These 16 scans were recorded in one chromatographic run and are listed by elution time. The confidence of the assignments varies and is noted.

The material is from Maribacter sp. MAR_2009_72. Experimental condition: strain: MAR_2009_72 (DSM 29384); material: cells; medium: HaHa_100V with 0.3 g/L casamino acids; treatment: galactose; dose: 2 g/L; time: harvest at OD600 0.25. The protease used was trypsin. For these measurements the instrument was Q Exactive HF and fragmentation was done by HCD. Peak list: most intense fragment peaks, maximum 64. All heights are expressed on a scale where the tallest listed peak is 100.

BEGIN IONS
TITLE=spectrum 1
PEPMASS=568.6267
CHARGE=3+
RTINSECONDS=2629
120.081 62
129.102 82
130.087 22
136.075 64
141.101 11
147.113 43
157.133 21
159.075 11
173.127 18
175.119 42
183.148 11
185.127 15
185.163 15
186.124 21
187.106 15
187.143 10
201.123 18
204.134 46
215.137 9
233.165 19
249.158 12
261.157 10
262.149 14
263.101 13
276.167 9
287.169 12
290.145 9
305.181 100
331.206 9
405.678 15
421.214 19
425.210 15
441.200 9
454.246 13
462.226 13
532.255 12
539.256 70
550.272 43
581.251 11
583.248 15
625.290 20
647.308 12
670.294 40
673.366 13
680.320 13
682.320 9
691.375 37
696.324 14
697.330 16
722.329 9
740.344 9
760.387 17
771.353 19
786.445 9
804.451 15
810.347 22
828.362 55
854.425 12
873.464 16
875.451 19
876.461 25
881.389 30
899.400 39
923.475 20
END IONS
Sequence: LSNKFTIAGTMNYSR as its M+1 isotope
Confidence: almost certain, 99%
Other possibilities: n/a
Monoisotopic mass: 1701.8508 Da
Explained intensity: 46%
Annotation: imm. F = 120.08, imm. Y = 136.08, internal IA-CO = 157.13, internal GT = 159.08, a2 = 173.13, y1 = 175.12, internal IA = 185.13, internal TI-CO = 187.14, b2 = 201.12, internal TI = 215.14, y2 = 262.15, a3 = 287.17, y7-H2O++ = 405.68, y3 = 425.21, y8-H2O++ = 441.20, y4 = 539.26, y5 = 670.29, b6-H2O = 673.37, b6 = 691.38, y6 = 771.35, b7-H2O = 786.45, b7 = 804.45, y7-H2O = 810.35, y7 = 828.36, y8-H2O = 881.39, y8 = 899.40

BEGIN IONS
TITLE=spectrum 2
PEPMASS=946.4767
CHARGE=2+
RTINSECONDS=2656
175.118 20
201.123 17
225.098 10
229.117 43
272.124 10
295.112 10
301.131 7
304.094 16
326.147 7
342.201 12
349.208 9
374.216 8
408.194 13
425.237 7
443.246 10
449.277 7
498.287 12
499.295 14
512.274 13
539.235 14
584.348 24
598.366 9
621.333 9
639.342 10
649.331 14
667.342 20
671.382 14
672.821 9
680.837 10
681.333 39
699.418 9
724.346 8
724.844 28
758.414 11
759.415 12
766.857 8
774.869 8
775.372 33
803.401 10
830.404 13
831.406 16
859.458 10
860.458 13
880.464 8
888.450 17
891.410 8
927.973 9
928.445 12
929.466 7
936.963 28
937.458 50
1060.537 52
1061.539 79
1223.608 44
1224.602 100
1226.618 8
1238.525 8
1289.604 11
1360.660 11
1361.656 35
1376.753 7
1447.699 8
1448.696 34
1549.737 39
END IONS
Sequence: DLITSHYNSTSSPLAQR as its M+2 isotope
Confidence: almost certain, 99%
Other possibilities: n/a
Monoisotopic mass: 1888.9279 Da
Explained intensity: 75%
Annotation: y1 = 175.12, a2 = 201.12, b2 = 229.12, internal SSP = 272.12, internal TSH = 326.15, b3 = 342.20, y3 = 374.22, b4-H2O = 425.24, b4 = 443.25, b5-H2O = 512.27, y5 = 584.35, a6 = 639.34, b6-H2O = 649.33, b6 = 667.34, y6 = 671.38, y12++ = 680.84, y12++ isotope = 681.33, y13++ = 724.35, y13++ isotope = 724.84, y7 = 758.41, y7 isotope = 759.42, y14++ = 774.87, y14++ isotope = 775.37, b7 = 830.40, y15++ = 831.41, y8 = 859.46, y8 isotope = 860.46, y9-NH3 = 929.47, precursor-NH3++ = 936.96, precursor-NH3++ isotope = 937.46, y10 = 1060.54, y10 isotope = 1061.54, y11 = 1223.61, y11 isotope = 1224.60, y12 = 1360.66, y12 isotope = 1361.66, y13 = 1447.70, y13 isotope = 1448.70

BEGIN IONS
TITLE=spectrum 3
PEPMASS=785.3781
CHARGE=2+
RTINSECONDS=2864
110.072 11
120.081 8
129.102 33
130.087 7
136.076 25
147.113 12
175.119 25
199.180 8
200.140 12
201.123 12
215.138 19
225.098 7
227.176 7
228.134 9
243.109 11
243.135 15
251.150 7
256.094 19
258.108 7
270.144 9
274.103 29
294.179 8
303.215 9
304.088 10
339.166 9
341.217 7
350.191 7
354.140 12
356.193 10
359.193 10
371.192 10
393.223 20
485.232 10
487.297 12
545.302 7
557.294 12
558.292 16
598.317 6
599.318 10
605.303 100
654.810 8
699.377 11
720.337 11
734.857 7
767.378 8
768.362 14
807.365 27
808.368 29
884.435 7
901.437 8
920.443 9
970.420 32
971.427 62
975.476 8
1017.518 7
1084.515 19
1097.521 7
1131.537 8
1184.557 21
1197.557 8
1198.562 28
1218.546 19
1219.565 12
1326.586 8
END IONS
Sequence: IEQNLYSDPDFAR as its M+2 isotope
Confidence: almost certain, 99%
Other possibilities: n/a
Monoisotopic mass: 1566.7314 Da
Explained intensity: 48%
Annotation: imm. F = 120.08, imm. Y = 136.08, y1 = 175.12, a2 = 215.14, b2 = 243.14, internal QNL = 356.19, b3 = 371.19, y3 = 393.22, b4 = 485.23, b5 = 598.32, b5 isotope = 599.32, y5 = 605.30, y6 = 720.34, y7 = 807.37, y7 isotope = 808.37, y8 = 970.42, y8 isotope = 971.43, y10 = 1197.56, y10 isotope = 1198.56

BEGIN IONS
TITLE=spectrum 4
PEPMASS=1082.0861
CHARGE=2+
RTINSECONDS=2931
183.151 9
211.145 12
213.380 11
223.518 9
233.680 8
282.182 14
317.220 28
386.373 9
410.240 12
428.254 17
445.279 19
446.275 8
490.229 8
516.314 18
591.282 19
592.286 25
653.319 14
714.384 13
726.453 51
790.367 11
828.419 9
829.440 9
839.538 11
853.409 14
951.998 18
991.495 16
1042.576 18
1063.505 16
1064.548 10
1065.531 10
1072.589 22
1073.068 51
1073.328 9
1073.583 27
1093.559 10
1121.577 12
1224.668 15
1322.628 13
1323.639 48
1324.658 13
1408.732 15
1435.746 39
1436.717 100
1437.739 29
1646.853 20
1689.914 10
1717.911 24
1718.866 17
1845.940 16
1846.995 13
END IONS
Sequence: RQTNTINYTTELPLAQGIK as its M+2 isotope
Confidence: more likely than not, 80%
Other possibilities: RQTNTIN[Deamidated]YTTELPLAQGIK as its M+1 isotope - less likely, 5%; none of these - less likely, 15%
Deamidation and a 13C precursor both add about 1 Da.
Annotation, assuming the first: internal PLA = 282.18, y3 = 317.22, internal PLAQ = 410.24, y4-NH3 = 428.25, y4 = 445.28, y5 = 516.31, b11-NH3++ = 653.32, b6 = 714.38, y7 = 726.45, b7 = 828.42, y8 = 839.54, b8 = 991.50, precursor-NH3++ = 1072.59, b11 = 1322.63, b11 isotope = 1323.64, b12 = 1435.75

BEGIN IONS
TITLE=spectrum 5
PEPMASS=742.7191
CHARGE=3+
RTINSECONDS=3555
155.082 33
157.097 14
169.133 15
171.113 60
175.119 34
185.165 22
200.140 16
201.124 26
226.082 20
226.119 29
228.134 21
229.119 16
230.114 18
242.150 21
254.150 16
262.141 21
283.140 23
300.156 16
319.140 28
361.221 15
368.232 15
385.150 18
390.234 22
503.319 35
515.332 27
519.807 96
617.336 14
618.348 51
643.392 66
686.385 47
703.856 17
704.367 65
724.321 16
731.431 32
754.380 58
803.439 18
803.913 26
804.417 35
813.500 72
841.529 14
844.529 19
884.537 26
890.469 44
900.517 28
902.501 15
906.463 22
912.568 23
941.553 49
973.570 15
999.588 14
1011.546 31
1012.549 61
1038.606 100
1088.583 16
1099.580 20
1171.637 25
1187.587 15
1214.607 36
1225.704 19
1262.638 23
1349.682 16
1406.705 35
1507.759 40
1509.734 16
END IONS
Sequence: TAGVN[Deamidated]IQETSGEPGAGIQINIR
Confidence: about even, 50%
Other possibilities: TAGVNIQETSGEPGAGIQINIR as its M+1 isotope - less likely, 25%; TAGVNIQ[Deamidated]ETSGEPGAGIQINIR - less likely, 15%
Deamidation and a 13C precursor both add about 1 Da.
Annotation, assuming the first: b2-H2O = 155.08, y1 = 175.12, internal PGA = 226.12, internal AGV = 228.13, b3 = 230.11, internal AGI = 242.15, internal PGAG = 283.14, y4 = 515.33, y10++ = 519.81, y5 = 643.39, y7 = 813.50, y8 = 884.54, y9 = 941.55, y10 = 1038.61

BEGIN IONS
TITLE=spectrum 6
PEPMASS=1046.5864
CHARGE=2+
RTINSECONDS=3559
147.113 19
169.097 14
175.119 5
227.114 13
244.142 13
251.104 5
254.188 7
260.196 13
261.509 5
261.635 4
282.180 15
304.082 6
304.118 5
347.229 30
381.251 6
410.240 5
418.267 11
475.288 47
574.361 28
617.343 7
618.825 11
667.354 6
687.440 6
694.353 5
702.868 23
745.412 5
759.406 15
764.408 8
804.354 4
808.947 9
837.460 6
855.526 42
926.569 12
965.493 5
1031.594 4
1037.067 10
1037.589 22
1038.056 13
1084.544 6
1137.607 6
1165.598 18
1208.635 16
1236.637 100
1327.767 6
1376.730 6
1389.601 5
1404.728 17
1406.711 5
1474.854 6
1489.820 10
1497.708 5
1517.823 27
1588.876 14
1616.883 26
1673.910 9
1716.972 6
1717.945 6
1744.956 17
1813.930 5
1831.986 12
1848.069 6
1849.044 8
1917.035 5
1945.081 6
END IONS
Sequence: SRPYLFSNSLAPAIVGASIK as its M+1 isotope
Confidence: almost certain, 99%
Other possibilities: n/a
Monoisotopic mass: 2090.1524 Da
Explained intensity: 82%
Annotation: y1 = 147.11, internal AP = 169.10, b2-NH3 = 227.11, b2 = 244.14, y2 = 260.20, internal LAP = 282.18, y3 = 347.23, internal PAIV = 381.25, y4 = 418.27, y5 = 475.29, y6 = 574.36, b5 = 617.34, b11++ = 618.83, b12++ = 667.35, y7 = 687.44, b13-NH3++ = 694.35, b13++ = 702.87, b14++ = 759.41, b6 = 764.41, b15++ = 808.95, b16++ = 837.46, y9 = 855.53, y10 = 926.57, b8 = 965.49, precursor-H2O++ = 1037.07, precursor-NH3++ = 1037.59, a10 = 1137.61, b10 = 1165.60, b11 = 1236.64, y14 = 1327.77, a13 = 1376.73, b13 = 1404.73, y15 = 1474.85, a14 = 1489.82, b14 = 1517.82, b15 = 1616.88, b16 = 1673.91, b17 = 1744.96, b18-H2O = 1813.93, b18 = 1831.99, b19 = 1945.08

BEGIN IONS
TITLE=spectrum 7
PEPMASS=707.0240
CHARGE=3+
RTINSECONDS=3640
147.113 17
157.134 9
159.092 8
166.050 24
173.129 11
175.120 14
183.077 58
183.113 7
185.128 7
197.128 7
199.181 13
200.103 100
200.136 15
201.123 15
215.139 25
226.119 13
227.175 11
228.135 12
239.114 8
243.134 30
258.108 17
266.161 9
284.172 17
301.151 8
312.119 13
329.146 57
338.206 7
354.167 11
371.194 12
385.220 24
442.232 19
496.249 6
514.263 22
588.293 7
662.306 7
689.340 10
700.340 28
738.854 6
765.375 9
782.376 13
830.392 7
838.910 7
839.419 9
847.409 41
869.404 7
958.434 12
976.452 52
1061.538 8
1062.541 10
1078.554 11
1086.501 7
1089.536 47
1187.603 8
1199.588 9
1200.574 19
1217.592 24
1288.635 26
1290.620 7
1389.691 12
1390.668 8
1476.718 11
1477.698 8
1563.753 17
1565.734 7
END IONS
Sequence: AQELLSSTAQLEFWETHK as its M+1 isotope
Confidence: almost certain, 99%
Other possibilities: n/a
Monoisotopic mass: 2117.0429 Da
Explained intensity: 79%
Annotation: y1 = 147.11, imm. W = 159.09, internal LS-CO = 173.13, b2-NH3 = 183.08, internal LS-H2O = 183.11, internal LL-CO = 199.18, b2 = 200.10, internal LS = 201.12, internal EL-CO = 215.14, internal LL = 227.18, internal TH = 239.11, internal EL = 243.13, internal QE = 258.11, y2-H2O = 266.16, y2 = 284.17, a3 = 301.15, b3-NH3 = 312.12, b3 = 329.15, internal QEL = 371.19, y3 = 385.22, b4 = 442.23, y4-H2O = 496.25, y4 = 514.26, y5 = 700.34, y12++ = 738.85, y13++ = 782.38, y6-NH3 = 830.39, y14++ = 838.91, y14++ isotope = 839.42, y6 = 847.41, y7-H2O = 958.43, y7 = 976.45, y8 = 1089.54, y9-H2O = 1199.59, y9-NH3 = 1200.57, y9 = 1217.59, y10 = 1288.64, y11 = 1389.69, y12 = 1476.72, y13 = 1563.75

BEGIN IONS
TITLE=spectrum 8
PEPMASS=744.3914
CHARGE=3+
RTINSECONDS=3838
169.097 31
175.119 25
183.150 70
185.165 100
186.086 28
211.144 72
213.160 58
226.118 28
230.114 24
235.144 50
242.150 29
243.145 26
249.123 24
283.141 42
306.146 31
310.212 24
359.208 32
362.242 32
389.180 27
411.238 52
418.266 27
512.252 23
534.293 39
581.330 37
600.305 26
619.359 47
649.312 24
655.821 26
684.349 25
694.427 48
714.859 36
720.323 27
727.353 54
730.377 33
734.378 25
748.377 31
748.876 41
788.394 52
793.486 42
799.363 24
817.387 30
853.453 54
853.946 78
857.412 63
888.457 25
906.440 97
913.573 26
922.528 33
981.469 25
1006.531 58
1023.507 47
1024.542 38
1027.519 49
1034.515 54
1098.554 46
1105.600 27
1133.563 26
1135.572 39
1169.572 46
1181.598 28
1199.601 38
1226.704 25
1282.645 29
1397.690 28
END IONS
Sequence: EAPKFEDLSTSTEVLYTGIK as its M+3 isotope
Confidence: highly likely, 90%
Other possibilities: n/a
Monoisotopic mass: 2227.1260 Da
Explained intensity: 12%
Annotation: y4 = 418.27, y5 = 581.33, y6 = 694.43, y7 = 793.49, b7-H2O = 799.36, b7 = 817.39, y8 = 922.53, y9-NH3 = 1006.53

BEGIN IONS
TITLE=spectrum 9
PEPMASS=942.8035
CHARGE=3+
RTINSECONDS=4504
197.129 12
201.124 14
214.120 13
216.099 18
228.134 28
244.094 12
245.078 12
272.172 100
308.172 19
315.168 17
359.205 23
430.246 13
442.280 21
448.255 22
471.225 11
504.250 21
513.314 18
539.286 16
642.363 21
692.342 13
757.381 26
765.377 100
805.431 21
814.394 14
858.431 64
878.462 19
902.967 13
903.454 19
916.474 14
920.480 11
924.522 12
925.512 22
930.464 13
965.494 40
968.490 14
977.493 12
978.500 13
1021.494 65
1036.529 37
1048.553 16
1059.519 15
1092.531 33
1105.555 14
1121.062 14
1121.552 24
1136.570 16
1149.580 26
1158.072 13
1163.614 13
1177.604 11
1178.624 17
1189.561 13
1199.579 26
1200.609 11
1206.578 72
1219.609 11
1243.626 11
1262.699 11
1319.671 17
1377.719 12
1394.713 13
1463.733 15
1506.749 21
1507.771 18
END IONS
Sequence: KFATPIFDGATLDEINAYTDEAGIPR as its M+1 isotope
Confidence: almost certain, 99%
Other possibilities: n/a
Monoisotopic mass: 2824.3919 Da
Explained intensity: 49%
Annotation: internal IN = 228.13, internal DGA = 244.09, internal DE = 245.08, y2 = 272.17, b4-H2O = 430.25, y4 = 442.28, b4 = 448.26, y5 = 513.31, y6 = 642.36, y7 = 757.38, y8 = 858.43, b17++ = 902.97, b8-NH3 = 903.45, b8 = 920.48, b9 = 977.49, b9 isotope = 978.50, y9 = 1021.49, b10 = 1048.55, y10 = 1092.53, b11 = 1149.58, y22++ = 1189.56, y11 = 1206.58, b12 = 1262.70, y12 = 1319.67, b13 = 1377.72, b14 = 1506.75

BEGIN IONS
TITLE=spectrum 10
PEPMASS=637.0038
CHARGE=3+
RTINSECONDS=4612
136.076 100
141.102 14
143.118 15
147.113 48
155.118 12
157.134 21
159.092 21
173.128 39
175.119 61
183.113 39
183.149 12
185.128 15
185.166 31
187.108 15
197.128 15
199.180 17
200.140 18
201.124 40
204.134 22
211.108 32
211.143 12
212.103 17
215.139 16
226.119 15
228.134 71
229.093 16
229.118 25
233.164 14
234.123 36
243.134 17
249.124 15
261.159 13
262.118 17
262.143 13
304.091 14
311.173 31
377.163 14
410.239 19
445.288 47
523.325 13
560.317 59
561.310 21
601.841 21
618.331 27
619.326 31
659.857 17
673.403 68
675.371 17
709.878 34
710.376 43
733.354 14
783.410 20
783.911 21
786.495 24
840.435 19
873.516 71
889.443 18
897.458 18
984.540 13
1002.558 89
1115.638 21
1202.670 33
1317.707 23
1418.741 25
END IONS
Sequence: INNFTDSIESLLDAAKR as its M+2 isotope
Confidence: almost certain, 99%
Other possibilities: n/a
Monoisotopic mass: 1905.9796 Da
Explained intensity: 62%
Annotation: internal SI-CO = 173.13, y1 = 175.12, internal SI-H2O = 183.11, a2 = 200.14, internal SI = 201.12, b2-NH3 = 211.11, internal IE-CO = 215.14, b2 = 228.13, internal NN = 229.09, internal LD = 229.12, internal NF-CO = 234.12, internal IE = 243.13, internal FT = 249.12, internal NF = 262.12, y4 = 445.29, y5 = 560.32, y11++ = 601.84, y6 = 673.40, y13++ = 709.88, y13++ isotope = 710.38, y14++ = 783.41, y14++ isotope = 783.91, y7 = 786.50, y15++ = 840.44, y8 = 873.52, y16++ = 897.46, y9-H2O = 984.54, y9 = 1002.56, y10 = 1115.64, y11 = 1202.67, y12 = 1317.71, y13 = 1418.74

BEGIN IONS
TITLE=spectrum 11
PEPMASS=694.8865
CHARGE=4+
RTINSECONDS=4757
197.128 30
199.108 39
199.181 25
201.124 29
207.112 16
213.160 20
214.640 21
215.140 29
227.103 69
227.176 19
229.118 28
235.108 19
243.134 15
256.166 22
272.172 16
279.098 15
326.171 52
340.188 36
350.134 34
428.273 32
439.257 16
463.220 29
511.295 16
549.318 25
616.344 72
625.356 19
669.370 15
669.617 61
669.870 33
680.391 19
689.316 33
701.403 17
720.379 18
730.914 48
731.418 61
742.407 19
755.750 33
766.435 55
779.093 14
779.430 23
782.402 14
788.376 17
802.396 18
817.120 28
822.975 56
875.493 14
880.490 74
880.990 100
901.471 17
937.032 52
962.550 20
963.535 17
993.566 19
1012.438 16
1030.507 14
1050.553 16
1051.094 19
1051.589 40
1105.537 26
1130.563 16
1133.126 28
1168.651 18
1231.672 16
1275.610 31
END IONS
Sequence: VPELAYDIIDLATKPTTIIYDRPR as its M+3 isotope
Confidence: almost certain, 99%
Other possibilities: n/a
Monoisotopic mass: 2772.5062 Da
Explained intensity: 60%
Annotation: b2 = 197.13, y3++ = 214.64, y2 = 272.17, b3 = 326.17, internal PEL = 340.19, internal AYD = 350.13, y3 = 428.27, b4 = 439.26, internal LAYD = 463.22, y13+++ = 511.30, y10++ = 616.34, y23++++ = 669.37, y23++++ isotope = 669.62, y23++++ 2nd isotope = 669.87, y11++ = 680.39, internal PELAYD = 689.32, y12++ = 730.91, y12++ isotope = 731.42, y13++ = 766.44, y20+++ = 779.09, y20+++ isotope = 779.43, b7 = 788.38, y14++ = 822.98, y15++ = 880.49, y15++ isotope = 880.99, b8 = 901.47, y16++ = 937.03, y17++ = 993.57, y18++ = 1051.09, y18++ isotope = 1051.59, y10 = 1231.67

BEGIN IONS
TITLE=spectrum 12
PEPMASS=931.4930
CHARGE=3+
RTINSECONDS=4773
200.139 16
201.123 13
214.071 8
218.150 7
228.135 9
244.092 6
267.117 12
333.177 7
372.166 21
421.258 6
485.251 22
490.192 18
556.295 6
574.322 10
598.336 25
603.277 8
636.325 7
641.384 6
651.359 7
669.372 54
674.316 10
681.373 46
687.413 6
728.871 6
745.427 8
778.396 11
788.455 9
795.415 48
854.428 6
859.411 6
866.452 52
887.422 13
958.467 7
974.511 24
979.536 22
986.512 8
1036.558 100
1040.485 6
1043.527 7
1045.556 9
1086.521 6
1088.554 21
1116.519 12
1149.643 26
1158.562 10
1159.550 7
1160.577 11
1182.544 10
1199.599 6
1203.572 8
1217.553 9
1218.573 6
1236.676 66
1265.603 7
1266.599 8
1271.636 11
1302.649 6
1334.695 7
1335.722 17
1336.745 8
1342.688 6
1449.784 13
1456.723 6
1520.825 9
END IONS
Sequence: SFHLLAPGYGN[Deamidated]LANVSLGLANPYFVR as its M+1 isotope
Confidence: highly likely, 90%
Other possibilities: n/a
Monoisotopic mass: 2790.4493 Da
Explained intensity: 67%
Protein: G-D-S-L family lipolytic protein (CJ263_09610, A0A223VB94)
Annotation: internal SL = 201.12, b3 = 372.17, y3 = 421.26, b4 = 485.25, internal PGYGN[Deamidated] = 490.19, b5 = 598.34, internal PGYGN[Deamidated]L = 603.28, b12++ = 636.33, b6-H2O = 651.36, b6 = 669.37, y5 = 681.37, b14++ = 728.87, b15++ = 778.40, y6 = 795.42, y7 = 866.45, y8 = 979.54, b9 = 986.51, y9 = 1036.56, b10 = 1043.53, y21-H2O++ = 1088.55, y10 = 1149.64, b11 = 1158.56, y11 = 1236.68, b12 = 1271.64, b13 = 1342.69, y13 = 1449.78, b14 = 1456.72, y14 = 1520.83

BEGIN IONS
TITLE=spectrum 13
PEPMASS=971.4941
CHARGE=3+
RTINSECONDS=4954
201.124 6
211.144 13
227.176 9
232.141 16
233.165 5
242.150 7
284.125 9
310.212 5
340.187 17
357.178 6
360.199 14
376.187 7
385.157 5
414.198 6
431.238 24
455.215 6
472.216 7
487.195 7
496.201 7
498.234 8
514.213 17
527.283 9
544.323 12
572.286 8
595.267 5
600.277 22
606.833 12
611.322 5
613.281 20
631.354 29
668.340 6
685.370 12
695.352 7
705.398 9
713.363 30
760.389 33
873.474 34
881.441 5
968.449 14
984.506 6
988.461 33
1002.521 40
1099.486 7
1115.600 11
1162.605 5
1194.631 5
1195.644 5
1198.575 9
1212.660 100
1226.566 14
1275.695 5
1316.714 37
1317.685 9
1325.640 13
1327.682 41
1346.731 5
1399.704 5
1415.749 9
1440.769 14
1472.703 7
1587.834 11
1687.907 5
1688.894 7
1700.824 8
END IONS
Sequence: VGWN[Deamidated]GAIPADNEVFLDPIELESLAQGR as its M+1 isotope
Confidence: about even, 55%
Other possibilities: VGWNGAIPADNEVFLDPIELESLAQGR as its M+2 isotope - less likely, 25%; VGWNGAIPADN[Deamidated]EVFLDPIELESLAQGR as its M+1 isotope - less likely, 5%
Deamidation and a 13C precursor both add about 1 Da.
Annotation, assuming the first: internal SL = 201.12, internal IP = 211.14, y2 = 232.14, internal GAI = 242.15, internal PAD = 284.13, internal PIE = 340.19, internal N[Deamidated]GAI = 357.18, y3 = 360.20, internal EVF = 376.19, y4 = 431.24, internal DPIE = 455.22, y5 = 544.32, y11++ = 606.83, y6 = 631.35, y7 = 760.39, y8 = 873.47, y9-H2O = 984.51, y9 = 1002.52, y10 = 1115.60, y11-H2O = 1194.63, y11-NH3 = 1195.64, y11 = 1212.66, y12 = 1327.68, y13 = 1440.77, y14 = 1587.83

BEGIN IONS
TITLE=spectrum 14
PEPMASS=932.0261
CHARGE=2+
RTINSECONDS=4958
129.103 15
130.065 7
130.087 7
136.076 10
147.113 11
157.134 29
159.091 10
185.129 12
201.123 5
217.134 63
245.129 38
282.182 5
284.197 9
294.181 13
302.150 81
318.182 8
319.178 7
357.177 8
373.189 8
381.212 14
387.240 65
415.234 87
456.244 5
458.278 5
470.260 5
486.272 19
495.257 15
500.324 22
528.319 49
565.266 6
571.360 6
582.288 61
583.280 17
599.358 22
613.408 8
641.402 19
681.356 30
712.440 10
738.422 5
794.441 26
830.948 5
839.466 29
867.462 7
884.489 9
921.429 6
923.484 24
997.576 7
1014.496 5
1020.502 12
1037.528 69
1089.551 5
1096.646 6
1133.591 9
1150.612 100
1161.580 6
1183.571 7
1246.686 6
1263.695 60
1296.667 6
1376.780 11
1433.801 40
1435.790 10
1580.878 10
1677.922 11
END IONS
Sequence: AIPFGLILNELVSNSFK as its M+1 isotope
Confidence: almost certain, 99%
Other possibilities: n/a
Monoisotopic mass: 1861.0349 Da
Explained intensity: 82%
Annotation: y1-H2O = 129.10, y1-NH3 = 130.09, y1 = 147.11, a2 = 157.13, b2 = 185.13, internal PF-CO = 217.13, internal PF = 245.13, b3 = 282.18, internal GLI = 284.20, y2 = 294.18, internal PFG = 302.15, internal FGL = 318.18, internal LNE = 357.18, y3 = 381.21, internal IPFG = 415.23, internal NELV = 456.24, a5 = 458.28, internal ILNE = 470.26, b5 = 486.27, y4 = 495.26, internal PFGLI = 528.32, y5-NH3 = 565.27, a6 = 571.36, y5 = 582.29, b6 = 599.36, internal PFGLIL = 641.40, y6 = 681.36, b7 = 712.44, y7 = 794.44, y15-NH3++ = 830.95, y15++ = 839.47, y8 = 923.48, y9-NH3 = 1020.50, y9 = 1037.53, y10-NH3 = 1133.59, y10 = 1150.61, y11 = 1263.70, y12 = 1376.78, y13 = 1433.80, y14 = 1580.88, y15 = 1677.92

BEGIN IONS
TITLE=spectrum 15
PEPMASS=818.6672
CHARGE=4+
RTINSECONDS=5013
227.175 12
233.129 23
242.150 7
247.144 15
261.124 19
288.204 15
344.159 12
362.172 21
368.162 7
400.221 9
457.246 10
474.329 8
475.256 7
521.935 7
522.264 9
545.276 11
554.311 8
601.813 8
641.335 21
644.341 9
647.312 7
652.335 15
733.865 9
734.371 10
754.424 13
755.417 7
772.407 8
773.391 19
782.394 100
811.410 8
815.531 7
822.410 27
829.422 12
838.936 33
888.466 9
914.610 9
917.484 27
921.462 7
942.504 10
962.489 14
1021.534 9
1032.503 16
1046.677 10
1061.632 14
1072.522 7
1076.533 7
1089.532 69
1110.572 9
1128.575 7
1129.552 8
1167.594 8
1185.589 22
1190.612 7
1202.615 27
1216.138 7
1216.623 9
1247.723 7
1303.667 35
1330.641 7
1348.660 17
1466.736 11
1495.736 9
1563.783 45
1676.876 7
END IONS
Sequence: LGASALMQGLADGYFVLPYTIGDYLSHEIR as its M+1 isotope
Confidence: almost certain, 99%
Other possibilities: n/a
Monoisotopic mass: 3269.6431 Da
Explained intensity: 82%
Protein: succinate dehydrogenase (sdhA, A0A223V3X2)
Annotation: internal PY-CO = 233.13, b3 = 242.15, internal FV = 247.14, internal PY = 261.12, y2 = 288.20, internal PYT-H2O = 344.16, internal PYT = 362.17, internal GYF = 368.16, b5 = 400.22, internal LPYT = 475.26, y13+++ = 521.94, y13+++ isotope = 522.26, y9++ = 545.28, y4 = 554.31, y10++ = 601.81, y5 = 641.34, b7 = 644.34, y11++ = 652.34, y12++ = 733.87, y12++ isotope = 734.37, y6 = 754.42, b8 = 772.41, y13-H2O++ = 773.39, y13++ = 782.39, b9-H2O = 811.41, b9 = 829.42, y14++ = 838.94, y15++ = 888.47, y7 = 917.48, b10 = 942.50, y8 = 1032.50, y9-NH3 = 1072.52, y9 = 1089.53, b12-H2O = 1110.57, b12 = 1128.58, y19++ = 1129.55, b13-H2O = 1167.59, b13 = 1185.59, y10 = 1202.62, y11 = 1303.67, b14-H2O = 1330.64, b14 = 1348.66, y12 = 1466.74, b15 = 1495.74, y13 = 1563.78, y14 = 1676.88

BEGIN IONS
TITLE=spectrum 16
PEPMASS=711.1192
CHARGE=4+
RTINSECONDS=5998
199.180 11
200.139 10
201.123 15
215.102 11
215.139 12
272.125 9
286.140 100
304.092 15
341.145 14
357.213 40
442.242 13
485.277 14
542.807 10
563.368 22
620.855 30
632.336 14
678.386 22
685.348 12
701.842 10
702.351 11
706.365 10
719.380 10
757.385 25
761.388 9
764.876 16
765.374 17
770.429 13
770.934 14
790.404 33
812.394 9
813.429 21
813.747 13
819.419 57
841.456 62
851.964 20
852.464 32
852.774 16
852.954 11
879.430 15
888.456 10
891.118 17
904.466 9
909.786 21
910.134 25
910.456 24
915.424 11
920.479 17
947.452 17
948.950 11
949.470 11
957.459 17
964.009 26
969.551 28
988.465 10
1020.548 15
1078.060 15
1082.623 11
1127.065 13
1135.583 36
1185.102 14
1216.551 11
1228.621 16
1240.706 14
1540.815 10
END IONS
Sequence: LGDVSVDDLSHYAIDGTIKYDFIKR as its M+1 isotope
Confidence: almost certain, 99%
Other possibilities: n/a
Monoisotopic mass: 2839.4392 Da
Explained intensity: 61%
Protein: OmpA family protein (V1I91_04845, A0ABU7IQY6)
Annotation: y3-NH3++ = 200.14, internal LS = 201.12, internal DV = 215.10, internal TI = 215.14, internal GDV = 272.13, b3 = 286.14, y7++ = 485.28, y4 = 563.37, y10++ = 620.86, y5 = 678.39, precursor-H2O++++ = 706.37, y19+++ = 757.39, y13++ = 770.43, y13++ isotope = 770.93, y20+++ = 790.40, y21+++ = 819.42, y6 = 841.46, y14++ = 851.96, y14++ isotope = 852.46, y24+++ = 909.79, y15++ = 920.48, y16++ = 964.01, y7 = 969.55, y17++ = 1020.55, y18++ = 1078.06, y8 = 1082.62, y19-NH3++ = 1127.07, y19++ = 1135.58, y20++ = 1185.10, y21++ = 1228.62, y10 = 1240.71